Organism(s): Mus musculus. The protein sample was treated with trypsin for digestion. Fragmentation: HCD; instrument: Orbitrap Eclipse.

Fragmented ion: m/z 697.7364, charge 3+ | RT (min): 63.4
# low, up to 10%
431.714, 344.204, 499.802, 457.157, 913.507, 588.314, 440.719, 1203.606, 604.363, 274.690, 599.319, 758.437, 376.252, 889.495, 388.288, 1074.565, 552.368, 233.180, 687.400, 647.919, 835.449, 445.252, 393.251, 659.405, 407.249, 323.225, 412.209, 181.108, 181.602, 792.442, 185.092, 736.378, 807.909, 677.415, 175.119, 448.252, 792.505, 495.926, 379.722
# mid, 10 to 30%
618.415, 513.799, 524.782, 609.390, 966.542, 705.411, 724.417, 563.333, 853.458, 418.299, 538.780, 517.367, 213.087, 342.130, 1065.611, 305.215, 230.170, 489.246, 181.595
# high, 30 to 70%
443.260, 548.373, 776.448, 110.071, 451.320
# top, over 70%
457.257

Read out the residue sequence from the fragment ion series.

For precursor m/z 697.7364 and charge 3+: neutral mass 2090.187 Da.

y ions read from the C-terminal end; the starting point is water plus a proton (19.018):
y1 451.320: +432.302 = K(+304.21)
y2 552.368: +101.048 = T
y3 609.390: +57.022 = G
y4 724.417: +115.027 = D
y5 853.458: +129.041 = E
y6 966.542: +113.084 = L/I
y7 1065.611: +99.069 = V
Last y -> MH+ (whole peptide): 1025.58 = a gap that this step does not resolve

b series, read from the N-terminus, starting from a proton (1.007):
b1 376.252: +375.245 = A with the terminal +304.21
b? 604.363: +228.111 = possibly D + L/I, or E + V, or M + P (order not shown)
b? 705.411: +101.048 = T
b? 776.448: +71.037 = A
b? 913.507: +137.059 = H

From b 913.507, y 1065.611 and the neutral mass: 113.08 = L/I

These singly charged ions give only part of the sequence: [+304.2071]-A(228.111 Da)TAHLVLEDGTK[+304.2071]. L = Leu or Ile.

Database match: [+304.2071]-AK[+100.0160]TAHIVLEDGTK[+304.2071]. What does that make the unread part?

228.111 Da is K[+100.0160], whose residues add up to 228.111.
Total: 2090.187 Da calculated, 2090.187 Da from the precursor.

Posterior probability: 0.90
Ions assigned: 110.071 -> imm(H); 305.215 -> whole tag; 344.204 -> b3-H2O++; 376.252 -> b1; 379.722 -> b4-H2O++; 448.252 -> b5-H2O++; 451.320 -> y1; 457.257 -> b5++; 513.799 -> b6++; 552.368 -> y2; 563.333 -> b7++; 604.363 -> b2; 609.390 -> y3; 677.415 -> a3; 687.400 -> b3-H2O; 705.411 -> b3; 724.417 -> y4; 758.437 -> b4-H2O; 776.448 -> b4; 835.449 -> y5-H2O; 853.458 -> y5; 913.507 -> b5; 966.542 -> y6; 1065.611 -> y7